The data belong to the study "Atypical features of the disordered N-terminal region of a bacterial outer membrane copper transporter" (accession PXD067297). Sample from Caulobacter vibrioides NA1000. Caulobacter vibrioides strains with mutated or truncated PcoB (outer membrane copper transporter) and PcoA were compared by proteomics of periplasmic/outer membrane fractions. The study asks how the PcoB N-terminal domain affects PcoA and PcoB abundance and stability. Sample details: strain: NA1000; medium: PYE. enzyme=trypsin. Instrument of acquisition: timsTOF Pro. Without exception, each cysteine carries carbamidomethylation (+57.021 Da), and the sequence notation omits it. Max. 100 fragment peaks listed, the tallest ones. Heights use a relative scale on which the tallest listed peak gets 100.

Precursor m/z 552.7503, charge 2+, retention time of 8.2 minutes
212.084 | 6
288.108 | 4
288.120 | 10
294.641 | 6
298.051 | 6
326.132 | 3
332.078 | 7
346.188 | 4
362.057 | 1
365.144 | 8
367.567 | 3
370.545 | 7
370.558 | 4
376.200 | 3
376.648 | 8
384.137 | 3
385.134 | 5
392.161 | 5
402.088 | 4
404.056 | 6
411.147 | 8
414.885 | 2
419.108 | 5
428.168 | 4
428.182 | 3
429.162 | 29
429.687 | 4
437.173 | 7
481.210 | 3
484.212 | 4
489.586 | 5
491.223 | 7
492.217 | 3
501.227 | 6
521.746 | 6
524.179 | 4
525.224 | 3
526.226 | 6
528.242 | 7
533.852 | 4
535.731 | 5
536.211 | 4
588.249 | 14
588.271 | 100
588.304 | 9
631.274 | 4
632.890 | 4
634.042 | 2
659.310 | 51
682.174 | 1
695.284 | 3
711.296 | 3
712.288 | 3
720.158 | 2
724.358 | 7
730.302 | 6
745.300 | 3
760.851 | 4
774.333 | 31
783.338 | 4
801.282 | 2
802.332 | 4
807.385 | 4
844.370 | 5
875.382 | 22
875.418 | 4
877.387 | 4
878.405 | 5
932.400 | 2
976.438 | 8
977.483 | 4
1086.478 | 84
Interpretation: QTTDAPDSGGR - 99%
Modified residues: none | Chemical formula: C42H69N15O20 | Theoretical neutral mass: 1103.4843 Da | Backbone bonds with an ion: 7 of 10 | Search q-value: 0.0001 | Protein match: DNA helicase RecQ (CCNA_03578, A0A0H3CDG4) | Taxon: Caulobacter vibrioides | Neutral mass: 1103.486 Da | Residues the ladder does not order: S8-R11
Matched peaks: 376.200 = y4, 491.223 = y5, 588.271 = y6, 294.641 = y6(2+), 659.310 = y7, 774.333 = y8, 875.382 = y9, 976.438 = y10, 429.687 = y9-NH3(2+), 428.182 = b4-H2O, 429.162 = b4-NH3, 711.296 = b7-H2O, 712.288 = b7-NH3, 288.120 = internal TDA